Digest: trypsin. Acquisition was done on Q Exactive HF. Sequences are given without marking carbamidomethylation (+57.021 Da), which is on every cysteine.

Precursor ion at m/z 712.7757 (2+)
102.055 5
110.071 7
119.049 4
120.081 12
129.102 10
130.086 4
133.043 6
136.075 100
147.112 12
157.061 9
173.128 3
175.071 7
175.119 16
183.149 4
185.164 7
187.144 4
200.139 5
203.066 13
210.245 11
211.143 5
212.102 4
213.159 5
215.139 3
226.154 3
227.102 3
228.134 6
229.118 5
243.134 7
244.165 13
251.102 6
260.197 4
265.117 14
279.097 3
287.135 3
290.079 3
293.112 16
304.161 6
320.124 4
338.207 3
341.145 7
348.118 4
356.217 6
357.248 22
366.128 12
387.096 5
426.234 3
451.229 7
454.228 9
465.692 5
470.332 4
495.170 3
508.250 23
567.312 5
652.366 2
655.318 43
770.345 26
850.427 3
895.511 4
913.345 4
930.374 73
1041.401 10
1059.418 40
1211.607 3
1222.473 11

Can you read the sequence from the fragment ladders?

Precursor at m/z 712.7757 and 2+, hence neutral mass 1423.537 Da.

y ladder, read from the C-terminal end, beginning with water plus a proton (19.018):
y1 175.119: +156.101 = R
y2 304.161: +129.042 = E
y3 451.229: +147.068 = F
y4 508.250: +57.021 = G
y5 655.318: +147.068 = F
y6 770.345: +115.027 = D
y7 930.374: +160.029 = C(+57.02)
y8 1059.418: +129.044 = E
y9 1222.473: +163.055 = Y
End of the y ladder to MH+: 202.07 = possibly A + M, or D + S

b series, N-terminal residue first, counted from a proton (1.007):
b2 203.066: +202.059 = possibly A + M, or D + S
b3 366.128: +163.062 = Y
b4 495.170: +129.042 = E

Sequence with mass gaps: [202.059 Da]YECDFGFER.

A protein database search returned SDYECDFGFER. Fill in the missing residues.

202.059 Da is SD, whose residues add up to 202.059.
Peptide mass: 1423.535 Da (calculated).

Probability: 99%
Labelled peaks: y1 175.12, y2 304.16, y3 451.23, y4 508.25, y5 655.32, y6 770.35, y7 930.37, y7^2 465.69, y8 1059.42, y9 1222.47, b2 203.07, b3 366.13, b4 495.17, y2-NH3 287.14, y7-NH3 913.35, y8-H2O 1041.40, b3-H2O 348.12, a2 175.07, internal-DY-CO 251.10, internal-YE-CO 265.12, internal-DY 279.10, internal-EC 290.08, internal-YE 293.11, internal-DFG 320.12, imm(E) 102.06, imm(F) 120.08, imm(C(cam)) 133.04, imm(Y) 136.08